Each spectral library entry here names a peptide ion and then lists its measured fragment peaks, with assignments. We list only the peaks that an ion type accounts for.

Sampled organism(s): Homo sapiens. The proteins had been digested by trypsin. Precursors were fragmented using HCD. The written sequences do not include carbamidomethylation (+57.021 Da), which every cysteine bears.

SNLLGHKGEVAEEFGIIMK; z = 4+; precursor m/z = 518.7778
110.072=10% "H immonium"
120.081=100% "F immonium"
129.103=18% "y1-H2O"
130.087=13% "y1-NH3"
143.118=11% "int. LG-CO"
147.113=22% "y1"
171.113=6% "int. LG"
173.092=2% "int. AE-CO"
185.056=7% "b2-NH3"
199.181=8% "int. LL-CO"
201.088=7% "int. AE"
202.082=53% "b2"
227.175=2% "int. LL"
260.143=5% "y2-H2O"
278.153=35% "y2"
284.197=19% "int. LLG"
315.166=31% "b3"
318.181=6% "int. FGI"
354.711=2% "y6 2+"
391.237=36% "y3"
428.253=3% "b4"
431.262=2% "int. FGII"
468.745=2% "b9 2+"
485.273=3% "b5"
504.325=12% "y4"
510.765=2% "y9-NH3 2+"
553.797=2% "b11 2+"
561.349=50% "y5"
594.333=2% "a6"
604.324=5% "b6-H2O"
618.326=2% "b12 2+"
622.328=2% "b6"
682.850=5% "b13 2+"
708.412=20% "y6"
837.462=2% "y7"
936.492=3% "b9"
1035.551=2% "b10"
Probability correct: 0.99

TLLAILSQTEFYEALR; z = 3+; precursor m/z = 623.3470
101.072=12% "Q immonium"
102.056=12% "E immonium"
120.081=52% "F immonium"
136.076=30% "Y immonium"
157.134=18% "int. LA-CO"
158.093=2% "y1-NH3"
175.119=16% "y1"
185.129=25% "int. LA"
187.145=100% "a2"
199.181=8% "int. LL-CO"
201.124=2% "int. LS"
203.103=2% "int. TE-CO"
213.087=5% "int. TE-H2O"
215.139=58% "b2"
216.098=13% "int. SQ"
227.176=6% "int. LL"
231.098=6% "int. TE"
283.145=9% "int. FY-CO"
288.203=10% "y2"
293.114=2% "int. YE"
298.213=24% "int. LLA"
299.135=5% "int. SQT-H2O"
310.213=2% "b3-H2O"
311.139=6% "int. FY"
317.147=2% "int. SQT"
328.224=15% "b3"
359.240=22% "y3"
371.265=3% "a4"
381.250=10% "b4-H2O"
385.245=3% "int. AILS"
399.261=26% "b4"
399.711=5% "y6 2+"
411.297=6% "int. LLAI"
484.351=7% "a5"
488.283=34% "y4"
494.334=13% "b5-H2O"
512.345=22% "b5"
569.781=5% "y9-H2O 2+"
607.418=6% "b6-H2O"
613.297=7% "y10-H2O 2+"
625.429=11% "b6"
651.347=65% "y5"
669.839=5% "y11-H2O 2+"
694.450=2% "b7-H2O"
798.416=82% "y6"
840.521=2% "b8"
909.447=2% "y7-H2O"
923.556=5% "b9-H2O"
927.459=40% "y7"
1010.496=3% "y8-H2O"
1028.506=43% "y8"
1070.616=2% "b10"
1138.555=6% "y9-H2O"
1139.542=2% "y9-NH3"
1156.562=7% "y9"
1225.586=11% "y10-H2O"
1243.598=18% "y10"
1338.670=2% "y11-H2O"
1339.667=3% "y11-NH3"
1356.676=8% "y11"
Probability correct: 0.99

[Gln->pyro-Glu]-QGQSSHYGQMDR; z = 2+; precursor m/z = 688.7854
101.072=9% "Q immonium"
110.072=51% "H immonium"
112.088=6% "R-NH3 immonium"
136.076=5% "Y immonium"
158.093=5% "y1-NH3"
169.061=3% "b2"
175.119=83% "y1"
186.088=4% "int. GQ"
225.099=6% "int. SH"
273.119=3% "y2-NH3"
290.147=11% "y2"
297.119=43% "b3"
301.130=5% "int. HY"
312.132=3% "int. SSH"
366.140=5% "b4-H2O"
384.153=4% "b4"
404.161=3% "y3-NH3"
421.188=14% "y3"
453.698=28% "y7 2+"
497.217=15% "y8 2+"
540.731=5% "y9 2+"
549.248=12% "y4"
580.248=24% "a6"
589.247=3% "y5-NH3"
590.234=21% "b6-H2O"
596.251=3% "y10-NH3 2+"
606.266=99% "y5"
608.240=43% "b6"
679.784=14% "p-H2O 2+"
680.277=23% "p-NH3 2+"
743.316=14% "a7"
769.330=100% "y6"
771.310=19% "b7"
828.334=3% "b8"
906.391=40% "y7"
956.390=13% "b9"
975.413=3% "y8-H2O"
993.423=21% "y8"
1080.457=11% "y9"
1087.429=3% "b10"
1202.462=15% "b11"
Probability correct: 0.99

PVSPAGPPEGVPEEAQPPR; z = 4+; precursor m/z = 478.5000
155.082=2% "int. GP"
169.097=2% "int. PA"
169.133=11% "a2"
175.119=32% "y1"
185.116=7% "y3 2+"
197.128=11% "b2"
199.107=24% "int. PE-CO"
200.105=3% "int. AQ"
209.092=3% "int. PE-H2O"
226.118=3% "int. QP"
227.102=51% "int. PE"
255.144=3% "y2-NH3"
256.128=2% "int. SPA"
272.172=14% "y2"
284.124=29% "int. PEG"
284.160=13% "b3"
313.150=4% "int. SPAG"
324.155=3% "int. PPE"
338.134=4% "int. PEE-H2O"
351.211=7% "y3-H2O"
352.196=12% "y3-NH3"
355.197=25% "int. VSPA"
356.145=42% "int. PEE"
369.224=100% "y3"
381.178=7% "int. GPPE"
383.192=15% "int. PEGV"
427.183=8% "int. PEEA"
452.251=18% "b5"
462.234=23% "y8 2+"
480.248=23% "int. PPEGV"
491.260=14% "b6-H2O"
497.283=30% "y4"
509.272=73% "b6"
555.242=4% "int. PEEAQ"
568.321=24% "y5"
606.324=4% "b7"
679.354=3% "y6-H2O"
697.365=21% "y6"
826.401=11% "y7"
889.439=27% "b10"
906.436=4% "y8-NH3"
923.458=57% "y8"
988.510=26% "b11"
1079.544=4% "y10"
Probability correct: 0.90

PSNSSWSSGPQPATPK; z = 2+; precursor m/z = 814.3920
129.104=30% "y1-H2O"
185.094=20% "b2"
226.157=31% "y2-H2O"
244.167=100% "y2"
299.138=19% "b3"
345.217=14% "y3"
386.171=31% "b4"
455.195=22% "b5-H2O"
513.309=86% "y5"
795.445=28% "y8"
882.478=78% "y9"
969.509=94% "y10"
1155.582=34% "y11"
Probability correct: 0.99